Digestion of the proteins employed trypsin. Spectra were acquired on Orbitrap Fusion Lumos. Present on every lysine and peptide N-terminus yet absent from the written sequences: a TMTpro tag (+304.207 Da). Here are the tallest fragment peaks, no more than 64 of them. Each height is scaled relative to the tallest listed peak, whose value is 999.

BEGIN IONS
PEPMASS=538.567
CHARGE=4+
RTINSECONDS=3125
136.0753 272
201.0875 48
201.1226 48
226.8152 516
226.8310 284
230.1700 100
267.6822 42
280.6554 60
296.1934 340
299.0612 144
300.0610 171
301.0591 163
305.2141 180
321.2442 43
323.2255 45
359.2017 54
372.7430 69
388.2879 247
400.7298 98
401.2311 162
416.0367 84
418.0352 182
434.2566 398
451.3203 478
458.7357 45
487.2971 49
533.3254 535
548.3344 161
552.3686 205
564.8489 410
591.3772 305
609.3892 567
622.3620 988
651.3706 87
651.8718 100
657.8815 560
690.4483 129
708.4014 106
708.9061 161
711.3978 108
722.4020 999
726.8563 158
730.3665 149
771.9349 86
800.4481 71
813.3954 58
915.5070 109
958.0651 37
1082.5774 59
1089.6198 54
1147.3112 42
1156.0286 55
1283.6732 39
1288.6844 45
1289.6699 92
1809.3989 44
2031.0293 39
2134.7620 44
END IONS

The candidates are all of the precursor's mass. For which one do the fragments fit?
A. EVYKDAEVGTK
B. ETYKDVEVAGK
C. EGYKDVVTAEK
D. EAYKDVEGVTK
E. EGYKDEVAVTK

Answer: A

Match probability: 0.99
Peaks accounted for:
  136.08 immonium Y
  201.09 int(AE)
  267.68 y2-H2O++
  296.19 y3-H2O++
  305.21 intact tag
  434.26 b1
  451.32 y1
  533.33 b2
  548.33 int(KD)
  552.37 y2
  564.85 b4++
  591.38 y3-H2O
  609.39 y3
  622.36 b5++
  657.88 b6++
  690.45 y4-H2O
  711.40 int(YKD)
  722.40 b7++
  771.93 b8++
  800.45 b9++